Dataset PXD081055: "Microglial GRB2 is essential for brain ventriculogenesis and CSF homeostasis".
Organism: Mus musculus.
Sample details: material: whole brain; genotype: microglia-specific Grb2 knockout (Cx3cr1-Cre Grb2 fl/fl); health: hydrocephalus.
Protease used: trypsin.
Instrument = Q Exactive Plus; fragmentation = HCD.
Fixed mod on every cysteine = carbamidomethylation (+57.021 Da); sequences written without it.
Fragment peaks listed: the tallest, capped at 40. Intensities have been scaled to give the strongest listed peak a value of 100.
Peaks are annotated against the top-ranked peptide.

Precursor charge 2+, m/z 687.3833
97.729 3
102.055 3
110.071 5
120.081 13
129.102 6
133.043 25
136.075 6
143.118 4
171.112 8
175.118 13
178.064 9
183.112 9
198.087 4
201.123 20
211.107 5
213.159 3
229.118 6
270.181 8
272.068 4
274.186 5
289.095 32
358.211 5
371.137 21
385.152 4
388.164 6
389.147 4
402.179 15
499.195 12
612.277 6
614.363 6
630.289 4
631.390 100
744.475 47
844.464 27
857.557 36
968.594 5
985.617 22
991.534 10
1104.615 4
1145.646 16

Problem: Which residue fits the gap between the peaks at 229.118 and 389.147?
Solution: A gap of 160.029 fits cysteine (C) with carbamidomethylation, residue mass 160.031.

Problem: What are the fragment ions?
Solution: 102.055 [a1]; 120.081 [immonium F]; 133.043 [immonium C(cam)]; 175.118 [y1]; 201.123 [a2]; 211.107 [b2-H2O]; 213.159 [internal LV]; 229.118 [b2]; 274.186 [y2]; 289.095 [internal CQ]; 358.211 [internal LPF]; 371.137 [b3-H2O]; 388.164 [internal VCQ]; 389.147 [b3]; 402.179 [internal CQL]; 499.195 [b4-H2O]; 612.277 [b5-H2O]; 614.363 [y5-NH3]; 630.289 [b5]; 631.390 [y5]; 744.475 [y6]; 857.557 [y7]; 968.594 [y8-NH3]; 985.617 [y8]; 1145.646 [y9]

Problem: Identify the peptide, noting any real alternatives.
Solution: EVCQLLPFLVR
Chance of being right: 0.99
Could also be: none

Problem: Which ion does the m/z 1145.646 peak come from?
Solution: At m/z 1145.646: y9, corresponding to the last 9 residues (CQLLPFLVR), charge 1+.

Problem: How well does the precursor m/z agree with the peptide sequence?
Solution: Referenced to the computed m/z of 687.3841, the error is -1.2 ppm.

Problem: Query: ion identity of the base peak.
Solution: For m/z 631.390, the assignment is y5: the last 5 residues (PFLVR), charge 1+.

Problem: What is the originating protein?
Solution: Neurochondrin (Ncdn, Q9Z0E0), residues 413 to 423.